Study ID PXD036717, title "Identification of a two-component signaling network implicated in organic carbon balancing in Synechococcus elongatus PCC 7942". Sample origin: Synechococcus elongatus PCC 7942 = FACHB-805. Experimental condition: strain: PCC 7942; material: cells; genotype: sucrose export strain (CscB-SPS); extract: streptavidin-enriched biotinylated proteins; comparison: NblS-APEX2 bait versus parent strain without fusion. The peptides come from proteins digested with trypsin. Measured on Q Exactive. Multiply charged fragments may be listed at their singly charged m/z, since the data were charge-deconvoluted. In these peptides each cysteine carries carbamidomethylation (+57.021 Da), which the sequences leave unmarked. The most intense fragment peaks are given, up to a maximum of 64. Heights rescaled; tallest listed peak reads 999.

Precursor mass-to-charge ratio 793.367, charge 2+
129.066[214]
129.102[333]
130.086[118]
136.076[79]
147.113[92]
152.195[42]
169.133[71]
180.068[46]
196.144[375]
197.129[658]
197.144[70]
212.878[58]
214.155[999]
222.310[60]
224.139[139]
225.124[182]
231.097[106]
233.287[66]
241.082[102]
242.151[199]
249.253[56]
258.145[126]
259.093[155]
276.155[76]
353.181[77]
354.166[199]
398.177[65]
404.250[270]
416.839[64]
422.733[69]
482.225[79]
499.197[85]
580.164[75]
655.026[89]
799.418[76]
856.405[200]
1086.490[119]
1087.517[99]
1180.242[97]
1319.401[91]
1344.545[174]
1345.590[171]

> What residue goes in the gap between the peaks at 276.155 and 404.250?
The step is 128.095; lysine (K) has residue mass 128.095 and matches it.

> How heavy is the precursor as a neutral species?
Multiplying (m/z − 1.00728) by 2 gives a neutral mass of 1584.719 Da.

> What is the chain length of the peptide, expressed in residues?
Residue count: 13.

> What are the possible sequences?
QIEETESSYDKEK
Estimated probability: 99%
Runners-up: none

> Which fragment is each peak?
- 129.102: y1-H2O
- 130.086: y1-NH3
- 136.076: immonium Y
- 147.113: y1
- 214.155: a2
- 224.139: b2-H2O
- 225.124: b2-NH3
- 231.097: internal-ET
- 241.082: internal-EE-H2O
- 242.151: b2
- 258.145: y2-H2O
- 259.093: internal-EE
- 276.155: y2
- 353.181: b3-H2O
- 354.166: b3-NH3
- 404.250: y3
- 482.225: b4-H2O
- 856.405: y7
- 1086.490: y9